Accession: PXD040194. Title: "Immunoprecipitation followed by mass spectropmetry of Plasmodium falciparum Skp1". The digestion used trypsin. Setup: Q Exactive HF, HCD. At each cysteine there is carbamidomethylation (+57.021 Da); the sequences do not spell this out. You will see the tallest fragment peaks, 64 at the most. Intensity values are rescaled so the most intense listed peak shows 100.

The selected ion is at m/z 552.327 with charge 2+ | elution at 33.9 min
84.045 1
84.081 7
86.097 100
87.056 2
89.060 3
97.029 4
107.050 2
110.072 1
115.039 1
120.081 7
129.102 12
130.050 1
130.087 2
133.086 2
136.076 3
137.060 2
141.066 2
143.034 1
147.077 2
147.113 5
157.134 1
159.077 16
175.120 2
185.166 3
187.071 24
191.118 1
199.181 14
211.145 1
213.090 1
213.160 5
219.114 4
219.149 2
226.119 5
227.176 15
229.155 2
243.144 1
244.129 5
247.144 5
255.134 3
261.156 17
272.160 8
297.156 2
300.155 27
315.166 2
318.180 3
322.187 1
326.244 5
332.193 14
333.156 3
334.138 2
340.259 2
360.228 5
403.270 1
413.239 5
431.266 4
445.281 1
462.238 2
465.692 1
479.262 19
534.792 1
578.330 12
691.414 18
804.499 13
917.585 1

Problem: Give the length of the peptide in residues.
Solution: 10 residues.

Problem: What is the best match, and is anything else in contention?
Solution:
1. DAIILVFANK 99%

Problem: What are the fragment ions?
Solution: 84.081 immonium K-NH3 | 86.097 immonium L/I | 87.056 immonium N | 120.081 immonium F | 129.102 y1-H2O | 130.087 y1-NH3 | 147.113 y1 | 159.077 a2 | 185.166 internal LV-CO | 187.071 b2 | 191.118 internal FA-CO | 199.181 internal II-CO | 213.160 internal LV | 219.114 internal FA | 219.149 internal VF-CO | 227.176 internal II | 243.144 y2-H2O | 244.129 y2-NH3 | 247.144 internal VF | 261.156 y2 | 272.160 a3 | 300.155 b3 | 315.166 y3-NH3 | 318.180 internal VFA | 326.244 internal ILV | 332.193 y3 | 333.156 internal FAN | 340.259 internal IIL | 360.228 internal LVF | 413.239 b4 | 431.266 internal LVFA | 462.238 y4-NH3 | 479.262 y4 | 578.330 y5 | 691.414 y6 | 804.499 y7 | 917.585 y8